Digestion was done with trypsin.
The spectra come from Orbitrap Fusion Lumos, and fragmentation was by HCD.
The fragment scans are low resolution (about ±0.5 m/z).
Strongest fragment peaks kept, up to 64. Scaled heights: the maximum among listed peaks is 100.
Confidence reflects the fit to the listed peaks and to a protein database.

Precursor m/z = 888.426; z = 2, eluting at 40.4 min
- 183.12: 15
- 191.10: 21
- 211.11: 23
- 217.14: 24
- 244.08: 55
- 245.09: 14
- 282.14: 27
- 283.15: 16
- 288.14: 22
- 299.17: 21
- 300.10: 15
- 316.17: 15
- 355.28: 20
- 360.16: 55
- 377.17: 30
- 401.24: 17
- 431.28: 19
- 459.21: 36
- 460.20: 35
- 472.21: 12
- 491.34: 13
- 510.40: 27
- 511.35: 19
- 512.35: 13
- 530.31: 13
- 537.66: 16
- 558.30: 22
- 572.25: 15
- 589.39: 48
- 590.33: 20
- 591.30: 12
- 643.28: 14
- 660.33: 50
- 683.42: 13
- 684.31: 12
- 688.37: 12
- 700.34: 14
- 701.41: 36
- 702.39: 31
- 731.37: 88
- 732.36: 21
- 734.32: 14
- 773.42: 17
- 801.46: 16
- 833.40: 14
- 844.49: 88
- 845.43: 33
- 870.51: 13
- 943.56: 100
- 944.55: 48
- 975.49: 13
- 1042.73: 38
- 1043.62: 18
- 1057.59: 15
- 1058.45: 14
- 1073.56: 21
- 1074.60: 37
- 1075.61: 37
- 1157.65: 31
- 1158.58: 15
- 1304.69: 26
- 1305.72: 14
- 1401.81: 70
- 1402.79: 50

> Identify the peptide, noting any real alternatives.
- AGDMPFDVVIAAPDAMR (99%)

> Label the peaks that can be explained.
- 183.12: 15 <none>
- 191.10: 21 <none>
- 211.11: 23 <none>
- 217.14: 24 <none>
- 244.08: 55 <b3>
- 245.09: 14 <none>
- 282.14: 27 <none>
- 283.15: 16 <none>
- 288.14: 22 <y2-H2O>
- 299.17: 21 <none>
- 300.10: 15 <none>
- 316.17: 15 <none>
- 355.28: 20 <none>
- 360.16: 55 <none>
- 377.17: 30 <y3>
- 401.24: 17 <none>
- 431.28: 19 <none>
- 459.21: 36 <none>
- 460.20: 35 <none>
- 472.21: 12 <b5>
- 491.34: 13 <none>
- 510.40: 27 <none>
- 511.35: 19 <none>
- 512.35: 13 <none>
- 530.31: 13 <none>
- 537.66: 16 <none>
- 558.30: 22 <none>
- 572.25: 15 <y5-NH3>
- 589.39: 48 <y5>
- 590.33: 20 <y5 13C>
- 591.30: 12 <none>
- 643.28: 14 <y6-NH3>
- 660.33: 50 <y6>
- 683.42: 13 <none>
- 684.31: 12 <none>
- 688.37: 12 <none>
- 700.34: 14 <none>
- 701.41: 36 <y13^2>
- 702.39: 31 <none>
- 731.37: 88 <y7>
- 732.36: 21 <y7 13C>
- 734.32: 14 <b7>
- 773.42: 17 <none>
- 801.46: 16 <none>
- 833.40: 14 <b8>
- 844.49: 88 <y8>
- 845.43: 33 <y8 13C>
- 870.51: 13 <none>
- 943.56: 100 <y9>
- 944.55: 48 <y9 13C>
- 975.49: 13 <none>
- 1042.73: 38 <y10>
- 1043.62: 18 <y10 13C>
- 1057.59: 15 <none>
- 1058.45: 14 <none>
- 1073.56: 21 <none>
- 1074.60: 37 <none>
- 1075.61: 37 <none>
- 1157.65: 31 <y11>
- 1158.58: 15 <y11 13C>
- 1304.69: 26 <y12>
- 1305.72: 14 <y12 13C>
- 1401.81: 70 <y13>
- 1402.79: 50 <y13 13C>

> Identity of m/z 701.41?
m/z 701.41 is due to y13^2, that is, the last 13 residues (PFDVVIAAPDAMR), charge 2+.

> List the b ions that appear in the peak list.
b3, b5, b7 and b8.

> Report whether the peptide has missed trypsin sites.
It has none.